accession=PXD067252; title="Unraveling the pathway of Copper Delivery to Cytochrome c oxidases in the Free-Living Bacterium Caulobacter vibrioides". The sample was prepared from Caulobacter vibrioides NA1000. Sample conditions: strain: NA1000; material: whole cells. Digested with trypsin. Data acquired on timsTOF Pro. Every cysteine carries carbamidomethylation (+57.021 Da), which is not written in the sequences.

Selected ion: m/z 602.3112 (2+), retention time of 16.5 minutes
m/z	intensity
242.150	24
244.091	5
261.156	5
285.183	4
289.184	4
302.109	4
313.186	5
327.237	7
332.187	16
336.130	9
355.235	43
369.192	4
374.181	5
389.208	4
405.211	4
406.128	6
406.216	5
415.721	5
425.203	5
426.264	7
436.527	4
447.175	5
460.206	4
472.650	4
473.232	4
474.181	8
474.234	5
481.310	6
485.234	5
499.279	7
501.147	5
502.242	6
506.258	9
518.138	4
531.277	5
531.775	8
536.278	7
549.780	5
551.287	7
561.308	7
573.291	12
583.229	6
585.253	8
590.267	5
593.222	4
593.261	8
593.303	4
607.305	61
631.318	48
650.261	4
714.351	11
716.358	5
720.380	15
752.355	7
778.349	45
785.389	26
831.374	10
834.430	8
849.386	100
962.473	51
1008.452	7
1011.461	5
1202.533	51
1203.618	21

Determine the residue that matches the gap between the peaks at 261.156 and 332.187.
The spacing of 71.031 matches alanine (A), whose residue mass is 71.037.

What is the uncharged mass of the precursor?
That works out to 1202.608 Da: (m/z − 1.00728) × 2.

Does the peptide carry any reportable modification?
Yes, this peptide has oxidation on M6.

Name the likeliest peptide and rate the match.
- AAVIAM[Oxidation]GGQGAGGK [almost certain, 99%]

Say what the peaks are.
849.39 y10, 962.47 y11, 631.32 y8, 778.35 y9, 355.24 b4, 785.39 y10-CH4SO, 242.15 b3, 1203.62 prec, 332.19 y4, 714.35 y9-CH4SO, 327.24 a4, 426.26 b5, 531.28 y12(2+), 425.20 y10(2+), 261.16 y3, 473.23 y11-NH3(2+), 389.21 y5, 593.30 prec-H2O(2+)